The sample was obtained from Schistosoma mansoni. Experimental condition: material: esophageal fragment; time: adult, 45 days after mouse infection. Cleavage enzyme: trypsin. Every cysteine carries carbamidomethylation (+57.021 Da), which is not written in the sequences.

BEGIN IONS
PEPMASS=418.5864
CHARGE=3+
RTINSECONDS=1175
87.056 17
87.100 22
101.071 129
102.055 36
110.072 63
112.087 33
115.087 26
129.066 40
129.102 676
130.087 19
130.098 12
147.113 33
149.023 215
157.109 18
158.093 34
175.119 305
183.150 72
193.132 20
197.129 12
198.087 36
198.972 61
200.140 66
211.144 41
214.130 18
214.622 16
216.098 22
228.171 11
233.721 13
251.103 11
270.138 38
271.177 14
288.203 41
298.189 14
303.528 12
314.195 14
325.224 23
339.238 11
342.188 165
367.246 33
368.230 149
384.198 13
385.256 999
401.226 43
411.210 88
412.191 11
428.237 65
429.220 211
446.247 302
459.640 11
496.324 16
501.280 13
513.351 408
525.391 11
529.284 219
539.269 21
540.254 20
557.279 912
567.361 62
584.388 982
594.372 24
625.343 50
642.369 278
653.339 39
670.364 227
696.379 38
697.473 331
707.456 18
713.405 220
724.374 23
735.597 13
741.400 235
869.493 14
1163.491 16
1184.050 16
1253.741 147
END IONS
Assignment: RGQSQIAKPIR
How sure: very strong, 99%
Molecular formula: C53H96N20O15 | Calculated mass: 1252.7364 Da | Bonds covered: 9 of 10 | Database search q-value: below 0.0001 | Protein match: Kinesin heavy chain (A0A3Q0KBF8) | Position in protein: 996-1006 | Organism: Schistosoma mansoni
Interpreted peaks: 385.256 [y3]; 584.388 [y5]; 557.279 [b5]; 513.351 [y4]; 697.473 [y6]; 175.119 [y1]; 642.369 [a6]; 741.400 [b7]; 670.364 [b6]; 713.405 [a7]; 529.284 [a5]; 429.220 [b4]; 342.188 [b3]; 368.230 [y3-NH3]; 1253.741 [precursor]; 101.071 [imm. Q]; 411.210 [b4-H2O]; 183.150 [int PI-CO]; 200.140 [int AK]; 567.361 [y5-NH3]; 401.226 [a4]; 288.203 [y2]; 211.144 [int PI]; 653.339 [b6-NH3]; 270.138 [b5-H2O++]; 198.087 [int QS-H2O]; 158.093 [y1-NH3]; 112.087 [imm. R-NH3]; 367.246 [y3-H2O]; 724.374 [b7-NH3]; 216.098 [int QS]; 539.269 [b5-H2O]; 540.254 [b5-NH3]; 193.132 [y3++]; 157.109 [y1-H2O]; 214.130 [b2]; 496.324 [y4-NH3]; 869.493 [b8]; 271.177 [y2-NH3]; 314.195 [a3]; 412.191 [b4-NH3]; 339.238 [int KPI]